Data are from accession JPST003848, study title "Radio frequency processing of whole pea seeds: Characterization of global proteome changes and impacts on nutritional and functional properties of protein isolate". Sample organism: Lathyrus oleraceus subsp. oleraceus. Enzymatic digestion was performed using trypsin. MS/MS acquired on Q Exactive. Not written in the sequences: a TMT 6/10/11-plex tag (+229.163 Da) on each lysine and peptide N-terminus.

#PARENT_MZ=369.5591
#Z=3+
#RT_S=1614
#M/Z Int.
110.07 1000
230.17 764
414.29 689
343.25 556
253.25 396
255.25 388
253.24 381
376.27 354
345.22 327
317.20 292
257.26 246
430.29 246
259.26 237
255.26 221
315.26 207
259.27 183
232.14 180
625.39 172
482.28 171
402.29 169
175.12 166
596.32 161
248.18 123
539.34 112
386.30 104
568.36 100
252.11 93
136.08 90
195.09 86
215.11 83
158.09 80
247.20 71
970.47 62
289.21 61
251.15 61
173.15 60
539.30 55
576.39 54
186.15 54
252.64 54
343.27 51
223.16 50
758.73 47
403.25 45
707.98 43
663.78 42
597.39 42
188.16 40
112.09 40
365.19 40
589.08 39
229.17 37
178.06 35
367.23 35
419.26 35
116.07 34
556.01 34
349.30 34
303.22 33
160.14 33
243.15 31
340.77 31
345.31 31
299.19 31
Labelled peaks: 175.12: y1 +R | 232.14: y2 +G | 345.22: y3 +L | 482.28: y4 +H | 539.30: y5 +G | 596.32: y6 +G | 343.25: b1 +L | 414.29: b2 +A | 568.36: b4 +PG | 625.39: b5 +G | 158.09: y1-17 | 215.11: y2-17 | 315.26: a1 | 386.30: a2 | 597.39: a5 | 195.09: internal GH | 223.16: internal HL-28 | 251.15: internal HL | 252.11: internal GGH | 365.19: internal GGHL | 110.07: imm(H) | 112.09: imm(R-17) | 230.17: intact tag
Peptide: LAPGGHLGR, confident, 99%
Elemental formula: C46[13C]4H84N15[15N]O12 | Matched intensity: 53% | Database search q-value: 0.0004 | Observed mass: 1105.655 Da | Order not fixed by the main ion series: none